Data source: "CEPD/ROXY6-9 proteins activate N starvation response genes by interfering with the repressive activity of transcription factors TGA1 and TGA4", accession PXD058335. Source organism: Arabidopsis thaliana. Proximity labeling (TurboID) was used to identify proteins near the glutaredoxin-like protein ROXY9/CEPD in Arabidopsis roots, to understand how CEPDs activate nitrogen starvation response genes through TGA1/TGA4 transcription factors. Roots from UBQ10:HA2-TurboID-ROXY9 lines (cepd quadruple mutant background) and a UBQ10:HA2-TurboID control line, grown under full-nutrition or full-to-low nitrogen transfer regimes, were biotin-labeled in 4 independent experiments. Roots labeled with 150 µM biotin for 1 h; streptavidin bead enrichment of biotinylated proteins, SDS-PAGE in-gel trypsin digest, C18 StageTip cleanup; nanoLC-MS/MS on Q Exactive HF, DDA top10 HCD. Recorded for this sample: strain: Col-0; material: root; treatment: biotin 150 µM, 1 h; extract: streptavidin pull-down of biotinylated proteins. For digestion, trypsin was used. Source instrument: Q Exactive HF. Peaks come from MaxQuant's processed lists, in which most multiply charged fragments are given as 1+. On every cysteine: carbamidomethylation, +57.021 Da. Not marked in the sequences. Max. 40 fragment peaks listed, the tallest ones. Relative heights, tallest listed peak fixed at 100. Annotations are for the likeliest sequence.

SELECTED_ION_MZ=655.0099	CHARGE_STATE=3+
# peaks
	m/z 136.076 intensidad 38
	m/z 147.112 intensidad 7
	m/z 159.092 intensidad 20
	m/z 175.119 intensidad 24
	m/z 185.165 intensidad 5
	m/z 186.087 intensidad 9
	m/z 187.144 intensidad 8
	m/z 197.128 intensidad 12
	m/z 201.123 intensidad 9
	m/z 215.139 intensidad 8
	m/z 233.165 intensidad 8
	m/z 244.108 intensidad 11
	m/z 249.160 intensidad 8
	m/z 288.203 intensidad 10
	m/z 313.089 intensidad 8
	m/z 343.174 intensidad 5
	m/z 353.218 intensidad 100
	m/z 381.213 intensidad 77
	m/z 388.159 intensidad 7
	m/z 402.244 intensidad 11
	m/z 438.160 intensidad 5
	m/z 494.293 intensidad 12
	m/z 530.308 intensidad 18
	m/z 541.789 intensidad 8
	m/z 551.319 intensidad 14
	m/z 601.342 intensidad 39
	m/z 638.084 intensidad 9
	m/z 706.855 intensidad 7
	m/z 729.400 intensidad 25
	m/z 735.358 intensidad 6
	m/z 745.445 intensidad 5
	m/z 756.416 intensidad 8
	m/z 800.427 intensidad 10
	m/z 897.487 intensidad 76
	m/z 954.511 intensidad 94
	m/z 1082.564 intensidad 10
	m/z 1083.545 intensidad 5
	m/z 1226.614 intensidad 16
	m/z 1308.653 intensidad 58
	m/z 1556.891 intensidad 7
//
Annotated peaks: {"159.092": "imm. W", "175.119": "y1", "186.087": "internal QG", "197.128": "a2", "244.108": "internal GW", "288.203": "y2", "353.218": "a4", "381.213": "b4", "388.159": "internal GWGS", "402.244": "y3", "494.293": "b5", "530.308": "y4", "541.789": "y10++", "551.319": "b6", "601.342": "y5", "706.855": "y13++", "729.400": "y6", "735.358": "y14++", "800.427": "y7", "897.487": "y8", "954.511": "y9", "1082.564": "y10", "1226.614": "y12"}
Match: (pyro)-QIGVIGWGSQGPAQAQNLR
Chance of being right: 99%
Mods: cyclisation to pyroglutamate on the N-terminus; Calculated mass: 1962.0072 Da; Matched intensity: 75%; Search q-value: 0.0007; Protein: Ketol-acid reductoisomerase, chloroplastic (At3g58610, Q05758); Protein positions: 121-139; Protein's organism: Arabidopsis thaliana; Observed mass: 1962.008 Da; Order not shown by the fragments: Q1-V4, G8-S9